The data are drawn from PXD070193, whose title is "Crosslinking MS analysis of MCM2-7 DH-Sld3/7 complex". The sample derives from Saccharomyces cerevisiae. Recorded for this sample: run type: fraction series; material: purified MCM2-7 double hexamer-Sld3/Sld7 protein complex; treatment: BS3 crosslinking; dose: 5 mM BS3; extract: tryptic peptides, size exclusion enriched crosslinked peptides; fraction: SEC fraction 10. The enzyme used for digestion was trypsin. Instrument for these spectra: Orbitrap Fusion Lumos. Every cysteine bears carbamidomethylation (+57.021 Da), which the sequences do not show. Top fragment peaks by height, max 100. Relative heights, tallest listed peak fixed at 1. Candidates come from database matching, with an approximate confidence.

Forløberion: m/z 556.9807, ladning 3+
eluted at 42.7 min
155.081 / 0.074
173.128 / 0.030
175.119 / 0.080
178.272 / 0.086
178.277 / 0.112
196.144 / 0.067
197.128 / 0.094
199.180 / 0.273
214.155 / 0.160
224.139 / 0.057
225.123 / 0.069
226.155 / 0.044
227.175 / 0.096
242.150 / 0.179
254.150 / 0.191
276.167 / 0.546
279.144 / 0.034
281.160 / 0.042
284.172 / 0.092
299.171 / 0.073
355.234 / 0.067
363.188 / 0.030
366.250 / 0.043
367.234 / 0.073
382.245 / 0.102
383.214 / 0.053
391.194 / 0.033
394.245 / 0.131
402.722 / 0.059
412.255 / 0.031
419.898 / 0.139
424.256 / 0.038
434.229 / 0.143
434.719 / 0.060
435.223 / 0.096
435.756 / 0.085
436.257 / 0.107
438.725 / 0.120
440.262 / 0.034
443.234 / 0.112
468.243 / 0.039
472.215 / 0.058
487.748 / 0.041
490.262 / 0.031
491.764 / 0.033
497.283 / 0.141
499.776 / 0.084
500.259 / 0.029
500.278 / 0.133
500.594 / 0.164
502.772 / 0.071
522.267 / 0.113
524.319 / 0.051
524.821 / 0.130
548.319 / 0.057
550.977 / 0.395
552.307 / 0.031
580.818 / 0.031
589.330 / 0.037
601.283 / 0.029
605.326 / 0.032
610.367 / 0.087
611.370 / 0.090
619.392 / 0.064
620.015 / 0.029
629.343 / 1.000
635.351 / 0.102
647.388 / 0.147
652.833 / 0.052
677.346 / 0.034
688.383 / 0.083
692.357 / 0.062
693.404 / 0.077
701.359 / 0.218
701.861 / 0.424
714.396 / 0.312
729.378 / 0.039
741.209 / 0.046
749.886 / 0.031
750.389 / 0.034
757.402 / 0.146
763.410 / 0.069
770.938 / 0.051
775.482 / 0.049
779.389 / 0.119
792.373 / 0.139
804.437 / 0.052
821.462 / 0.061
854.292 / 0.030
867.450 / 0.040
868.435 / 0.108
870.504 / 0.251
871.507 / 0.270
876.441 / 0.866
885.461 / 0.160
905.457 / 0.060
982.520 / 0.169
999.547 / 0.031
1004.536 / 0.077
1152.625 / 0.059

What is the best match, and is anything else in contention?
QLGLPGVKPSSTLDTR
Match probability: 0.99

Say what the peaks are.
629.343 (y12(2+)), 876.441 (y8), 276.167 (y2), 550.977 (parent-18(3+)), 714.396 (y14(2+)), 254.150 (internal PGV), 242.150 (b2), 214.155 (a2), 647.388 (b7-18), 394.245 (b4-18), 438.725 (y8(2+)), 779.389 (y7), 382.245 (internal PGVK), 688.383 (b14-18(2+)), 175.119 (y1), 1004.536 (y9), 155.081 (internal PG), 367.234 (internal LPGV), 299.171 (b3), 502.772 (y9(2+)), 225.123 (b2-17), 692.357 (y6), 548.319 (b6-18), 224.139 (b2-18), 770.938 (y15(2+)), 775.482 (b8-18), 226.155 (internal KP), 281.160 (b3-18), 391.194 (y3), 605.326 (y5), 412.255 (b4), 552.307 (y10(2+)), 580.818 (y11(2+)), 601.283 (internal PSSTLD)

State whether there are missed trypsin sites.
None.